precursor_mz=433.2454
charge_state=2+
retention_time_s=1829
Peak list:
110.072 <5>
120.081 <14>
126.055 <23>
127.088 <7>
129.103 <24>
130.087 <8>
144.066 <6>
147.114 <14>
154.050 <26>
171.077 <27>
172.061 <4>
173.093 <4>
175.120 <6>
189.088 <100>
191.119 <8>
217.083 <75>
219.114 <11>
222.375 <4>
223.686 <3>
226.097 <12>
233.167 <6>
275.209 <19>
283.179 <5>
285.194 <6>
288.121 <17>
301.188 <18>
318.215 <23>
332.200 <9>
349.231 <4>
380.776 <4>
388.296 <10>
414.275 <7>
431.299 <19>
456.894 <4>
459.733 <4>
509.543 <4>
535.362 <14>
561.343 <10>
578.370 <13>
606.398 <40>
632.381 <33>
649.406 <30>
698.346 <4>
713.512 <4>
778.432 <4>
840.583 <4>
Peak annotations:
m/z 120.081: Imm-F
m/z 129.103: y1-H2O
m/z 130.087: y1-NH3
m/z 147.114: y1
m/z 189.088: a2
m/z 191.119: int AF-CO
m/z 217.083: b2
m/z 219.114: int AF
m/z 285.194: int IK[Carbamyl]
m/z 288.121: b3
m/z 301.188: y2-NH3
m/z 318.215: y2
m/z 332.200: int AFI
m/z 414.275: y3-NH3
m/z 431.299: y3
m/z 561.343: y4-NH3
m/z 578.370: y4
m/z 632.381: y5-NH3
m/z 649.406: y5
Likeliest peptide: SEAFIK[Carbamyl]K
Certainty: 90%
Mods: carbamylation on K6 | Molecular formula: C39H64N10O12 | Monoisotopic mass: 864.4705 Da | Intensity explained: 63% | Cleavages seen: 5 of 6 | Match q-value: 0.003 | From protein: Myosin-binding protein C, fast-type isoform X1 (MYBPC2, A0A6J0UT60) | Position in protein: 258-264 | Protein's organism: Pogona vitticeps | Neutral mass: 864.476 Da | Order taken from the database: S1-E2

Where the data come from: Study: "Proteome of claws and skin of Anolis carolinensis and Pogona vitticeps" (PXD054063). The study's record names Anolis carolinensis and Pogona vitticeps. The sample: material: back skin. Enzymatic digestion was performed using trypsin. Spectra from Orbitrap Exploris 480, fragmentation method HCD.